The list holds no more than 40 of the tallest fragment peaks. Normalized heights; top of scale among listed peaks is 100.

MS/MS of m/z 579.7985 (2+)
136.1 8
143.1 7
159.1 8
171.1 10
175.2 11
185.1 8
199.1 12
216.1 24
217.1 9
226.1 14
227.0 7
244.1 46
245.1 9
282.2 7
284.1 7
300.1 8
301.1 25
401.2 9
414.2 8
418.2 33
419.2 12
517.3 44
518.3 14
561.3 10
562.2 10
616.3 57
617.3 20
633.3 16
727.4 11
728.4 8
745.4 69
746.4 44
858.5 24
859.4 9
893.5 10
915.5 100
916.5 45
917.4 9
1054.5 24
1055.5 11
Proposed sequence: NEGLEVVGWR [99%]
Mods: none
Molecular formula: C51H79N15O16
Precursor mass error: -0.4 ppm
Matched intensity: 72%
Cleavages seen: 7 of 9
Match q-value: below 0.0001
Organism: Trichodesmium erythraeum
Annotation: W immonium at 159.1, y1 at 175.2, a2 at 216.1, b2-18 at 226.1, b2 at 244.1, b3-17 at 284.1, b3 at 301.1, y3-17 at 401.2, b4 at 414.2, y3 at 418.2, y3 13C at 419.2, y4 at 517.3, y4 13C at 518.3, y5 at 616.3, y5 13C at 617.3, y6-18 at 727.4, y6 at 745.4, y7 at 858.5, y7 13C at 859.4, y8 at 915.5, y8 13C at 916.5

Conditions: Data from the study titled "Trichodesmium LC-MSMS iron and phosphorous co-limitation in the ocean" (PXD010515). Sample source (organism): Trichodesmium erythraeum IMS101. Sample details: strain: IMS101. Cleavage enzyme: trypsin. The data come from Orbitrap Fusion. MS2 resolution: low (0.5 m/z tolerance).